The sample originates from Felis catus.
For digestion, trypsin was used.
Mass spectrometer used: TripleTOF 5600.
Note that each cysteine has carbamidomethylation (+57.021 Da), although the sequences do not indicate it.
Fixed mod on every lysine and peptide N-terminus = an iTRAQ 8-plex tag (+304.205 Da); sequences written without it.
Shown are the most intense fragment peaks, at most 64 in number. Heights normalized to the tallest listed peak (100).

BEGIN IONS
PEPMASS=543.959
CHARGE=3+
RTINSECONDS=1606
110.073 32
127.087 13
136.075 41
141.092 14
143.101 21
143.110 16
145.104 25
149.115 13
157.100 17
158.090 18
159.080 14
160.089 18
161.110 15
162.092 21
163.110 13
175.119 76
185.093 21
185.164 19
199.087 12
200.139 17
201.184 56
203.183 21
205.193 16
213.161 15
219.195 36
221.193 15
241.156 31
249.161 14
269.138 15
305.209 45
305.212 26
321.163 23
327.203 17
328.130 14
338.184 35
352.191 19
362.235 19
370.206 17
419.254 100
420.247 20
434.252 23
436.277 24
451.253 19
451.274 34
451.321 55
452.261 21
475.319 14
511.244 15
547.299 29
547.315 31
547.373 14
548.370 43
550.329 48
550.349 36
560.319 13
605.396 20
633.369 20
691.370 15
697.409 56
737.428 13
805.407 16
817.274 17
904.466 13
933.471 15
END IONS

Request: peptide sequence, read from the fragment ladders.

In neutral form, the 3+ precursor at m/z 543.959 has a mass of 1628.855 Da.

Reading the y ions from the C-terminus, with water plus a proton (19.018) as the start:
y1 175.119: +156.101 = R
y2 338.184: +163.065 = Y
y3 451.274: +113.090 = L/I
y4 550.329: +99.055 = V
y5 697.409: +147.080 = F
Subtract the last y ion from the whole peptide (MH+): 932.45 = an unread stretch

b-ion series, N-terminus onward, starting at 1.007 (a proton):
b1 419.254: +418.247 = N with the terminal +304.21
b2 547.315: +128.061 = Q
b4 691.370: +144.055 = a gap, perhaps G + S
b5 805.407: +114.037 = N
b6 933.471: +128.064 = Q

That gives NQ[144.055]NQFVLYR; these steps do not settle the rest. Leu and Ile weigh the same, so both are written L.

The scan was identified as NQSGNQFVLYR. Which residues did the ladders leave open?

The gap of 144.055 is SG, calculated 144.053.
Its calculated mass is 1628.858 Da, and the precursor gives 1628.855.

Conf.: 99%
Annotated peaks:
- 136.075: immonium Y
- 158.090: y1-NH3
- 175.119: y1
- 305.212: tag ion
- 338.184: y2
- 419.254: b1
- 451.274: y3
- 547.315: b2
- 550.329: y4
- 691.370: b4
- 697.409: y5
- 805.407: b5
- 933.471: b6